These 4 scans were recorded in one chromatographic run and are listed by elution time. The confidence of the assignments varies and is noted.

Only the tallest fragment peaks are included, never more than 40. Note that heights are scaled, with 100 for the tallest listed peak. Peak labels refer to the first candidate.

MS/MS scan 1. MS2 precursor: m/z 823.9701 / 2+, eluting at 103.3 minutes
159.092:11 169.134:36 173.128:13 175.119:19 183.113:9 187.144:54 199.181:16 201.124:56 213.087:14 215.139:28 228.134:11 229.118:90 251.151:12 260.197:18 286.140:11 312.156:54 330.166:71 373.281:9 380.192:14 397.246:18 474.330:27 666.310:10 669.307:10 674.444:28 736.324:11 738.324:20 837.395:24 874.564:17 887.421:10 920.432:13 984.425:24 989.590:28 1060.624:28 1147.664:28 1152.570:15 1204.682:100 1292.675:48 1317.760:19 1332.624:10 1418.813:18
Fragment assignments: no assignments
Likeliest peptide: not identified
Neutral mass: 1645.926 Da

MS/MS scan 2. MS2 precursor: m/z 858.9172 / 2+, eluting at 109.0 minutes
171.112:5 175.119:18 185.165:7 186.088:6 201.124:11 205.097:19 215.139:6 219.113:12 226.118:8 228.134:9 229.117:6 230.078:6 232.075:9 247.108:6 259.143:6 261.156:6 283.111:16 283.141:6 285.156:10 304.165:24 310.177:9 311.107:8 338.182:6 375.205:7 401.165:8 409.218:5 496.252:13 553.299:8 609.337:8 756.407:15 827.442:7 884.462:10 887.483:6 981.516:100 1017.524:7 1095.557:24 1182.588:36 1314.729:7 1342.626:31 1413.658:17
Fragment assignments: 175.119 y1; 981.516 y7; 1095.557 y8; 1182.588 y9; 1413.658 b11
Likeliest peptide: SYHFSNRRTYTER
How sure: 0.60
Competing matches: none close
Neutral mass: 1715.820 Da

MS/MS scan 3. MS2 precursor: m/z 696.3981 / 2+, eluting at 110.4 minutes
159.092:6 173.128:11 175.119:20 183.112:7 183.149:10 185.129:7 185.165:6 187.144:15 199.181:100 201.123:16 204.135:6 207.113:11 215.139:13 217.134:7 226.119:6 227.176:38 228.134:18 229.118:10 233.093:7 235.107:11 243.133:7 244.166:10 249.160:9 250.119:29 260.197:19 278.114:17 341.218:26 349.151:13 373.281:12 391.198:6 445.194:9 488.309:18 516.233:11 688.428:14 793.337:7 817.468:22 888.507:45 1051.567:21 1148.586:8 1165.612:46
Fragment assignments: no assignments
Likeliest peptide: none found
Neutral mass: 1390.782 Da

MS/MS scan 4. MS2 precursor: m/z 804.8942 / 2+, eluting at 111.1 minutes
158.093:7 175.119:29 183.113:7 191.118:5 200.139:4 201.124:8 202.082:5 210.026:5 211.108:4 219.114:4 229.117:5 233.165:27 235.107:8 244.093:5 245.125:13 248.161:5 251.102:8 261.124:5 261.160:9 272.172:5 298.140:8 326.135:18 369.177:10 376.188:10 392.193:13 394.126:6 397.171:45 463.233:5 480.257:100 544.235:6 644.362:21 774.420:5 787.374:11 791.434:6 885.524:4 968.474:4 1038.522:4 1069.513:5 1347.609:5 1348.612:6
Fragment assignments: no assignments
Likeliest peptide: no confident match
Neutral mass: 1607.774 Da

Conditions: The peptides result from digestion with trypsin. The spectra were recorded on Q Exactive.